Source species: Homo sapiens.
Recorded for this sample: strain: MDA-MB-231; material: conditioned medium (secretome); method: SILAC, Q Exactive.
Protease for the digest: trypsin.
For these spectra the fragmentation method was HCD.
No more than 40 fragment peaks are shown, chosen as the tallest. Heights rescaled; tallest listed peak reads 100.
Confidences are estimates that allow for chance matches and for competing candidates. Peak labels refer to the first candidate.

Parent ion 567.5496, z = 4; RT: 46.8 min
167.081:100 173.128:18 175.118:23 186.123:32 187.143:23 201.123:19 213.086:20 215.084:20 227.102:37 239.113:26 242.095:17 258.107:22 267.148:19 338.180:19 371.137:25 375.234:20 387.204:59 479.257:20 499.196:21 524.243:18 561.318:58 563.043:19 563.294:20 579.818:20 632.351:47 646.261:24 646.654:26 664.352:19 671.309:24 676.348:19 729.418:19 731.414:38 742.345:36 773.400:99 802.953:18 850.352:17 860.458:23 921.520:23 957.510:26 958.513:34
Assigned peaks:
y_5 561.32
y_6 676.35
y_7 773.40
y_7^2 387.20
y_9 958.51
y_11^2 579.82
b_2-H2O 242.10
b_3-NH3 371.14
b_4-H2O 499.20
b_5-H2O 646.26
b_7-H2O 850.35
prec-H2O^4 563.04
prec-NH3^4 563.29
Best hit: QMQEFFGLKVTGKPDAETLK, 0.90
Modified residues: none; Elemental formula: C102H163N25O31S; Monoisotopic mass: 2266.1668 Da; Precursor mass error: +1.1 ppm; Matched intensity: 37%; Bond coverage: 5 of 19; Protein match: Interstitial collagenase (MMP1, P03956); Precursor neutral mass: 2266.169 Da; Order taken from the database: Q1-K9, V10-T11, G12-K13, A16-K20